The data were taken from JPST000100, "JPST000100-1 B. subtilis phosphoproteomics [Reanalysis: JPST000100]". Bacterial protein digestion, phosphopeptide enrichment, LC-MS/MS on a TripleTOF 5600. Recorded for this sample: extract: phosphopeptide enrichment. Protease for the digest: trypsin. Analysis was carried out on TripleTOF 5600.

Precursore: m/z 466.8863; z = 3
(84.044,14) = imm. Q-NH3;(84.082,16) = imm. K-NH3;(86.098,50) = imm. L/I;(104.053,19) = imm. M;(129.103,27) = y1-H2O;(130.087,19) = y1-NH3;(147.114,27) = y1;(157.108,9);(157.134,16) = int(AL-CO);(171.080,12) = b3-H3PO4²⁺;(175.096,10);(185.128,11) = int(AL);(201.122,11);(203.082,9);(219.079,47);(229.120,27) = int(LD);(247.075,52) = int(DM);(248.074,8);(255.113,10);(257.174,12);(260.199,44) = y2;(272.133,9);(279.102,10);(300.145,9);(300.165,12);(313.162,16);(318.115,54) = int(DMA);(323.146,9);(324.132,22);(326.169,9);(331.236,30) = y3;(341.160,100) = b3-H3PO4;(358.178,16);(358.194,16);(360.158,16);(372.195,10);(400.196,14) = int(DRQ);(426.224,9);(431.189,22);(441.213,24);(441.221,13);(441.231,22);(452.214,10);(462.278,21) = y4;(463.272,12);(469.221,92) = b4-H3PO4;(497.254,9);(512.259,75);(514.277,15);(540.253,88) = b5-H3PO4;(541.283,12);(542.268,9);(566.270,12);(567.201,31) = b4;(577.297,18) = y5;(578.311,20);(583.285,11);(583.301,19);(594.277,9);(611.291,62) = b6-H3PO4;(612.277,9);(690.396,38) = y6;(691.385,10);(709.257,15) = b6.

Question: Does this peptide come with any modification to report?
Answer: Yes, it bears phosphorylation on S1.

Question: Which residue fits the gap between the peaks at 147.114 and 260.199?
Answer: The gap comes to 113.085. The residue that fits is leucine or isoleucine (L/I), residue mass 113.084.

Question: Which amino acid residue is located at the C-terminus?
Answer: Lysine (K).

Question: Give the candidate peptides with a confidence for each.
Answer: S[+79.9663]DRQAALDMALK
Chance of being right: 99%

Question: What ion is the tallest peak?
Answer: That's b3-H3PO4 at m/z 341.160, in other words the first 3 residues (SDR), charge 1+ after loss of phosphoric acid.

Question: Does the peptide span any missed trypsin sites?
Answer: The enzyme failed to cut after R3, giving a count of 1.